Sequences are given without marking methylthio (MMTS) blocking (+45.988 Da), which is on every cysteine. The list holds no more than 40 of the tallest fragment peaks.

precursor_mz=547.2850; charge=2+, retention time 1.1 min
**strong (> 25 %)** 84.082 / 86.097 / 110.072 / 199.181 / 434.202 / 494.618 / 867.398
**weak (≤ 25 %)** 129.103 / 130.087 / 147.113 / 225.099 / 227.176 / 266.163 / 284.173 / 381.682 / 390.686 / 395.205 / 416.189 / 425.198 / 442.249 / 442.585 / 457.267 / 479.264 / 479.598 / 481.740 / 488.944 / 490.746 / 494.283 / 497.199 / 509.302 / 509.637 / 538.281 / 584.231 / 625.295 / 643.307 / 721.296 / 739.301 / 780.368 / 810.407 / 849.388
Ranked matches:
* ILSHTEEHK [secure, 99%]
Mods: none; Calculated monoisotopic mass: 1092.5564 Da; Cleavages seen: 6 of 8; Protein: Very-long-chain (3R)-3-hydroxyacyl-CoA dehydratase 2 (HACD2, Q6Y1H2); Protein positions: 243-251; Species: Homo sapiens
Fragment matches:
| m/z | ion |
|---|---|
| 84.08 | K-NH3 immonium |
| 86.10 | L/I immonium |
| 110.07 | H immonium |
| 129.10 | y1-H2O+ |
| 130.09 | y1-NH3+ |
| 147.11 | y1+ |
| 199.18 | a2+ |
| 225.10 | int. SH |
| 227.18 | b2+ |
| 266.16 | y2-H2O+ |
| 284.17 | y2+ |
| 381.68 | y6-H2O++ |
| 390.69 | y6++ |
| 395.21 | y3-H2O+ |
| 425.20 | y7-H2O++ |
| 434.20 | y7++ |
| 481.74 | y8-H2O++ |
| 490.75 | y8++ |
| 497.20 | int. HTEE |
| 538.28 | precursor-H2O++ |
| 625.30 | y5-H2O+ |
| 643.31 | y5+ |
| 780.37 | y6+ |
| 810.41 | b7+ |
| 849.39 | y7-H2O+ |
| 867.40 | y7+ |

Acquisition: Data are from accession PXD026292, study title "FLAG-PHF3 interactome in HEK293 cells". Organism: Homo sapiens. Recorded for this sample: strain: HEK293T; material: cells (anti-FLAG immunoprecipitate); treatment: empty vector control; time: 48 h after transfection; extract: glycine eluate, trypsin digest. The protease used was trypsin. Acquisition: HCD on Q Exactive.